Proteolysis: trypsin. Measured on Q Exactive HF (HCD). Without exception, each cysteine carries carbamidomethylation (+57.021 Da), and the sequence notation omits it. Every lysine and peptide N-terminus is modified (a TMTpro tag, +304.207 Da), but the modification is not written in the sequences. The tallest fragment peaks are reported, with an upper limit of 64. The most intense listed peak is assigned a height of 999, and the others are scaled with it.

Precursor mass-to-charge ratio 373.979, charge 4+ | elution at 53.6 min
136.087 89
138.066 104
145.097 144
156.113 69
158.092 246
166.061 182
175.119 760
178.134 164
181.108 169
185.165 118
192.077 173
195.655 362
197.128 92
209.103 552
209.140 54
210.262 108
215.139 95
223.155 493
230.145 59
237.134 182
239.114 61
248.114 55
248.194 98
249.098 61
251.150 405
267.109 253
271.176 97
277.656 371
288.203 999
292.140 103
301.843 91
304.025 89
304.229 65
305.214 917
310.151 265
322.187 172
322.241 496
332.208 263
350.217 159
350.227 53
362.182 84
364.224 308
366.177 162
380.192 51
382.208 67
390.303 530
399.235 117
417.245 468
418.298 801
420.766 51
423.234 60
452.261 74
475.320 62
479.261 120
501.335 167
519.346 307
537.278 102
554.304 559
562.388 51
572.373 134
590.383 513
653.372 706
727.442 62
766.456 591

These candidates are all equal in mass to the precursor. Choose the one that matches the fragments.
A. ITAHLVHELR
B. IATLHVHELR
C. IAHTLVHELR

Option A. Number of matched b and y ions: 15 for A, 11 for B and 11 for C.

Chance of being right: 99%
Fragment assignments:
175.119  y(1)
288.203  y(2)
417.245  y(3)
554.304  y(4)
277.656  y(4)^2+
653.372  y(5)
766.456  y(6)
452.261  y(7)^2+
301.843  y(7)^3+
418.298  b(1)
519.346  b(2)
590.383  b(3)
727.442  b(4)
364.224  b(4)^2+
420.766  b(5)^2+
158.092  y(1)-NH3
271.176  y(2)-NH3
399.235  y(3)-H2O
537.278  y(4)-NH3
501.335  b(2)-H2O
572.373  b(3)-H2O
390.303  a(1)
562.388  a(3)
181.108  internal-AH-CO
209.103  internal-AH
209.140  internal-VH-CO
223.155  internal-HL-CO
237.134  internal-VH
239.114  internal-HE-CO
249.098  internal-HE-H2O
251.150  internal-HL
267.109  internal-HE
292.140  internal-TAH-H2O
310.151  internal-TAH
322.187  internal-AHL
350.217  internal-HLV
362.182  internal-HEL-H2O
366.177  internal-VHE
380.192  internal-HEL
423.234  internal-TAHL
479.261  internal-LVHE
305.214  tag ion